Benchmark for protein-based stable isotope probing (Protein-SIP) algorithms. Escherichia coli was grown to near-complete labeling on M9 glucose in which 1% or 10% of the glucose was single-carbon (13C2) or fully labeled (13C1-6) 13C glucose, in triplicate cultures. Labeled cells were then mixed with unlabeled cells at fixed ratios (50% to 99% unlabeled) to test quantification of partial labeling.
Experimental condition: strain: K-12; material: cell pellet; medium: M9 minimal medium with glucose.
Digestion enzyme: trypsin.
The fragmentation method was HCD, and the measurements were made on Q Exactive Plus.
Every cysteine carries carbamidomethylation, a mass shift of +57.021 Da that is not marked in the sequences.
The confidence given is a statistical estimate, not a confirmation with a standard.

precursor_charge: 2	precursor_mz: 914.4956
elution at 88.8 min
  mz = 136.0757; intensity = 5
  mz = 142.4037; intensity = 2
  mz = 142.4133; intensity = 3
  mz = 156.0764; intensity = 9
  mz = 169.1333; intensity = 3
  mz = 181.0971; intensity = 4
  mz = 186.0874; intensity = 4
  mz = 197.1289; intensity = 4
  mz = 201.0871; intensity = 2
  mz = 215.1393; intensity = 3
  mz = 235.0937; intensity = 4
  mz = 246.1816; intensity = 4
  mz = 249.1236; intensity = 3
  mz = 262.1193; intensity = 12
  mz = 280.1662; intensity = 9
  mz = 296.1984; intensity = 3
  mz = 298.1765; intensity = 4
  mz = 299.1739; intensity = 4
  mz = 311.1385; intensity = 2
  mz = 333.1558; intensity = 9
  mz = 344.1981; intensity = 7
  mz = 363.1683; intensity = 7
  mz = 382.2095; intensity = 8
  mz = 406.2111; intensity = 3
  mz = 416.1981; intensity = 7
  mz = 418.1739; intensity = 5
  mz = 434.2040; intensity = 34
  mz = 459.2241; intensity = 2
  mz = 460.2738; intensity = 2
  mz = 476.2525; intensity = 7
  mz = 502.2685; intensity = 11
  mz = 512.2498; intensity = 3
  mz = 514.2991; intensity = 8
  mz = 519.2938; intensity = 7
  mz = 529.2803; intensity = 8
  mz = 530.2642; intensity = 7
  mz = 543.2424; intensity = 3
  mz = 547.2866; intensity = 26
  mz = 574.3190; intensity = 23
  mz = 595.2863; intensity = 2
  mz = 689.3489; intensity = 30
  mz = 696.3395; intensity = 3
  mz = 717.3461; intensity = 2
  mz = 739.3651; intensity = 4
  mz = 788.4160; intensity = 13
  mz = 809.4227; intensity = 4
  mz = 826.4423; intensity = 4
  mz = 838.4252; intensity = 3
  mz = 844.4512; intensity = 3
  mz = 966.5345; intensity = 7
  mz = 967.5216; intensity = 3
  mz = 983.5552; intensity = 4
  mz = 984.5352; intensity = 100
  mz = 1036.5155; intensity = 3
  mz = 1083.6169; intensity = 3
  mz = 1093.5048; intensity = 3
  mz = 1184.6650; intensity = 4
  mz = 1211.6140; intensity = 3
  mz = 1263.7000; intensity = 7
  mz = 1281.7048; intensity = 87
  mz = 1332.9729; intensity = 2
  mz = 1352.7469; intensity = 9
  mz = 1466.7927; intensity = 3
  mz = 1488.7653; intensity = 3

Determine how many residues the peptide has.
The peptide is 17 residues long.

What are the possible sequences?
ITFNAPTVPVVN[+0.9840]NVDVK
Certainty: fairly confident

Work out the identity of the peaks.
| m/z | ion |
|---|---|
| 186.0874 | internal NA |
| 197.1289 | b2-H2O |
| 215.1393 | b2 |
| 246.1816 | y2 |
| 249.1236 | internal TF |
| 262.1193 | internal FN |
| 280.1662 | internal PTV-H2O |
| 296.1984 | internal VPV |
| 298.1765 | internal PTV |
| 333.1558 | internal FNA |
| 344.1981 | b3-H2O |
| 363.1683 | internal TFN |
| 434.2040 | internal TFNA |
| 459.2241 | b4-NH3 |
| 460.2738 | y4 |
| 476.2525 | b4 |
| 519.2938 | a5 |
| 529.2803 | b5-H2O |
| 530.2642 | b5-NH3 |
| 547.2866 | b5 |
| 574.3190 | y5 |
| 689.3489 | y6 |
| 788.4160 | y7 |
| 826.4423 | b8-H2O |
| 844.4512 | b8 |
| 966.5345 | y9-H2O |
| 967.5216 | y9-NH3 |
| 984.5352 | y9 |
| 1083.6169 | y10 |
| 1184.6650 | y11 |
| 1263.7000 | y12-H2O |
| 1281.7048 | y12 |
| 1352.7469 | y13 |
| 1466.7927 | y14 |

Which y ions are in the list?
y2, y4, y5, y6, y7, y9, y10, y11, y12, y13 and y14.